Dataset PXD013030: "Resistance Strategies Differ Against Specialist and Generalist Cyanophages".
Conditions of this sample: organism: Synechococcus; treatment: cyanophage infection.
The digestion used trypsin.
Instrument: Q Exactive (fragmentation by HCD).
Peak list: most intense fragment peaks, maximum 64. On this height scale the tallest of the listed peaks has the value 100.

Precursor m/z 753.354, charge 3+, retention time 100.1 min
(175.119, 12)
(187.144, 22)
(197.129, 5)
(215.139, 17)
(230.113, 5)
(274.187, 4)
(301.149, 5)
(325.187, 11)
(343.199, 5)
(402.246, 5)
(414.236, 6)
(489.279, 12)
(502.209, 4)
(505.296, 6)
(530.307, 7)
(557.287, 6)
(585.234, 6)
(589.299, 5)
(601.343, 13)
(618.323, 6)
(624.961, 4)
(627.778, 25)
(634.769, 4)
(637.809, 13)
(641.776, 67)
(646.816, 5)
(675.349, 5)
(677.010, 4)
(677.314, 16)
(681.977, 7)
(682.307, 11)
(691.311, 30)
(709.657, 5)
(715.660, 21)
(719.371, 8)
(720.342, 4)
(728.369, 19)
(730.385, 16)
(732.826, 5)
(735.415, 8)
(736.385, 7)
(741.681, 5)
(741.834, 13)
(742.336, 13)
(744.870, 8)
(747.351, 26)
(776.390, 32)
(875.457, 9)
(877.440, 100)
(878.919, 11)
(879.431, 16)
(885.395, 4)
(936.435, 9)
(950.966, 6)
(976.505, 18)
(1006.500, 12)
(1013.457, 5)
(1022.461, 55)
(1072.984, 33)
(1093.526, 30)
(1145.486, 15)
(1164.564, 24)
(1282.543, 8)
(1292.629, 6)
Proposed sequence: ITGDDWDRGEHVTGTEGVSAR - almost certain, 99%
Chemical formula: C93H144N30O36; Calculated mass: 2257.0360 Da; Explained intensity: 66%; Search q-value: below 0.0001; Order not fixed by the main ion series: G3-D4, W6-D7, R8-E10, G17-A20
Peak annotations: 175.119 is y1 | 187.144 is a2 | 197.129 is b2-H2O | 215.139 is b2 | 301.149 is y6-NH3²⁺ | 489.279 is y5 | 557.287 is y11²⁺ | 618.323 is y6 | 641.776 is b11²⁺ | 681.977 is y19³⁺ | 682.307 is b12-H2O²⁺ | 691.311 is b12²⁺ | 715.660 is y20³⁺ | 719.371 is y7 | 728.369 is y14²⁺ | 732.826 is b13-H2O²⁺ | 741.834 is b13²⁺ | 742.336 is b13²⁺ 13C | 747.351 is prec-H2O³⁺ | 776.390 is y8 | 877.440 is y9 | 878.919 is y16²⁺ | 885.395 is b16²⁺ | 936.435 is y17²⁺ | 976.505 is y10 | 1013.457 is y19-H2O²⁺ | 1022.461 is y19²⁺ | 1072.984 is y20²⁺ | 1145.486 is b10 | 1282.543 is b11
Probable second peptide in the scan: ITQASEFEAQQVR, 2+, precursor 753.88. Ions: 274.187 is y2 | 343.199 is b3 | 402.246 is y3 | 414.236 is b4 | 530.307 is y4 | 601.343 is y5 | 730.385 is y6 | 1006.500 is y8 | 1093.526 is y9 | 1164.564 is y10 | 1292.629 is y11